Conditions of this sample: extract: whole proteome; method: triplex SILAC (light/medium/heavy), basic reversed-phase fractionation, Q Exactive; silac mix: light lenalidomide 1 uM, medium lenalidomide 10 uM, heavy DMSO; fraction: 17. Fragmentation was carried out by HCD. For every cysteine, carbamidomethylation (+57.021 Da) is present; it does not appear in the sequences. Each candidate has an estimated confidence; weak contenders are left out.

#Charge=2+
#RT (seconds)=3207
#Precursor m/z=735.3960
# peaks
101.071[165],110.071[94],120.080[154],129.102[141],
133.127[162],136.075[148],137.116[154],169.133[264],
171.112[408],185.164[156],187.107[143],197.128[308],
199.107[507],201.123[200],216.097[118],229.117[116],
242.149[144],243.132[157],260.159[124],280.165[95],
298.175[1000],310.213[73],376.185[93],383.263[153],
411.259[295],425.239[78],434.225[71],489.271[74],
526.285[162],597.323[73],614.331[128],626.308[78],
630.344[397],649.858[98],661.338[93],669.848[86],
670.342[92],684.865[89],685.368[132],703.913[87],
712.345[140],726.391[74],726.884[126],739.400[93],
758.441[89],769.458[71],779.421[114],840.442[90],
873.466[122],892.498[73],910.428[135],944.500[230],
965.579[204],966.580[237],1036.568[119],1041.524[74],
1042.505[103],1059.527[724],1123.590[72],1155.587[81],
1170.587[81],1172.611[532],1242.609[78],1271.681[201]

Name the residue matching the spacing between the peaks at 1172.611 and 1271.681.
The gap is 99.070, which matches valine (V), residue mass 99.068.

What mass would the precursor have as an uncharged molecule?
By the relation M = (m/z − 1.00728) × 2, M is 1468.777 Da.

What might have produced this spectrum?
TPVIDADKPVSSQL (secure)

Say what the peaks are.
mz,ion
101.071,imm(Q)
169.133,int PV-CO
171.112,a(2)+
187.107,int VS
197.128,int PV
199.107,b(2)+
201.123,int ID-CO
216.097,int SQ
229.117,int ID
242.149,y(2)-H2O+
243.132,y(2)-NH3+
260.159,y(2)+
280.165,b(3)-H2O+
298.175,b(3)+
310.213,int PVI
383.263,a(4)+
411.259,b(4)+
425.239,int PVID
434.225,y(4)+
526.285,b(5)+
597.323,b(6)+
630.344,y(6)+
661.338,b(13)-NH3++
669.848,b(13)++
684.865,y(13)++
685.368,y(13)++ isotope
712.345,b(7)+
726.391,precursor-H2O++
726.884,precursor-NH3++
758.441,y(7)+
840.442,b(8)+
873.466,y(8)+
944.500,y(9)+
1036.568,b(10)+
1041.524,y(10)-H2O+
1042.505,y(10)-NH3+
1059.527,y(10)+
1123.590,b(11)+
1155.587,y(11)-NH3+
1172.611,y(11)+
1271.681,y(12)+